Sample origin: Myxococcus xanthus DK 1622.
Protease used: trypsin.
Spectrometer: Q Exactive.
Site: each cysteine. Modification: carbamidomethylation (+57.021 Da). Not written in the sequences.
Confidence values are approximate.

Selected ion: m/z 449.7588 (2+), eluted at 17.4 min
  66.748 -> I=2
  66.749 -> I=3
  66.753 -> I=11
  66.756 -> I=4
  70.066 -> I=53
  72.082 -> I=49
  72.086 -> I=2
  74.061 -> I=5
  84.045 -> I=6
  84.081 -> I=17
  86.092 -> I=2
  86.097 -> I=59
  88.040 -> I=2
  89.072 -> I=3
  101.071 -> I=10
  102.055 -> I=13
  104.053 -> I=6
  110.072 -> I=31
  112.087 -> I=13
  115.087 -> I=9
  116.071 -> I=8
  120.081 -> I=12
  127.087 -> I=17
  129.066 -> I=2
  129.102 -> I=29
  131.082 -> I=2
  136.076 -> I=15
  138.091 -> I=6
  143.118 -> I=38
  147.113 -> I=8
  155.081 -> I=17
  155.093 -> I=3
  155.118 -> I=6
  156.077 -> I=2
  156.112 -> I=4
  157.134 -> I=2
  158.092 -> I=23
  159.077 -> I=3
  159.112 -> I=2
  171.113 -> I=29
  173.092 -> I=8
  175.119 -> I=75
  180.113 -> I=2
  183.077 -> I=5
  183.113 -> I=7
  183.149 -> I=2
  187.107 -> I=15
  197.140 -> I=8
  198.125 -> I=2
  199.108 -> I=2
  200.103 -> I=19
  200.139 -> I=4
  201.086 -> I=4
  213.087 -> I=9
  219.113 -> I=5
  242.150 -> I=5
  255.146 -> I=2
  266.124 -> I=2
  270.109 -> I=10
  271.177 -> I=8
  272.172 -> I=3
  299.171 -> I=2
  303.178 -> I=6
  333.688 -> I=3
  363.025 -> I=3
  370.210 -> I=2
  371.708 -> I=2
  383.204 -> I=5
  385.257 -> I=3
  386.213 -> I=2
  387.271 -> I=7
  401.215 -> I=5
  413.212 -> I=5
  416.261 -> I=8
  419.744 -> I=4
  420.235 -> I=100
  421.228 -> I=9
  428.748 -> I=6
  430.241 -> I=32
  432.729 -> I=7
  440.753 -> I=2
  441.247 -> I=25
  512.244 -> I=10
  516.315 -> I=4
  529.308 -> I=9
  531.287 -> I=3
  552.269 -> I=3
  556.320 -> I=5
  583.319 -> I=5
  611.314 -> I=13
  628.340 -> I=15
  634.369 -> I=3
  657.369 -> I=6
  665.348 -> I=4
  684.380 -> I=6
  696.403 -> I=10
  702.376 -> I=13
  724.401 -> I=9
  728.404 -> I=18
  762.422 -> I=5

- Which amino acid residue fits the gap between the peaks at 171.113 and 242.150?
  The gap equals 71.037 and corresponds to alanine (A), which has a residue mass of 71.037.

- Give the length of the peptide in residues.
  Residues: 9.

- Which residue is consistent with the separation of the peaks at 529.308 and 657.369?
  Gap of 128.061 observed, consistent with residue mass 128.059 for glutamine (Q).

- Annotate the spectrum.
  175.119 (y1); 430.241 (y4); 529.308 (y5); 657.369 (y6); 728.404 (y7); 171.113 (b2); 242.150 (b3); 370.210 (b4); 724.401 (b8); 158.092 (y1-NH3); 413.212 (y4-NH3); 143.118 (a2); 696.403 (a8); 440.753 (precursor-H2O 2+); 441.247 (precursor-NH3 2+); 299.171 (int VAQ); 70.066 (Imm-P); 72.082 (Imm-V); 74.061 (Imm-T); 84.045 (Imm-Q-NH3); 101.071 (Imm-Q); 112.087 (Imm-R-NH3)

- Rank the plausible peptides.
  AVAQVPGTR - confident

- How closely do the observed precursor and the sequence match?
  Computed m/z 449.7589, giving -0.2 ppm error.

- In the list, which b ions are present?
  b2, b3, b4 and b8.

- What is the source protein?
  Cation efflux system protein CusA (MXAN_0988, Q1DDM4), residues 708 to 716.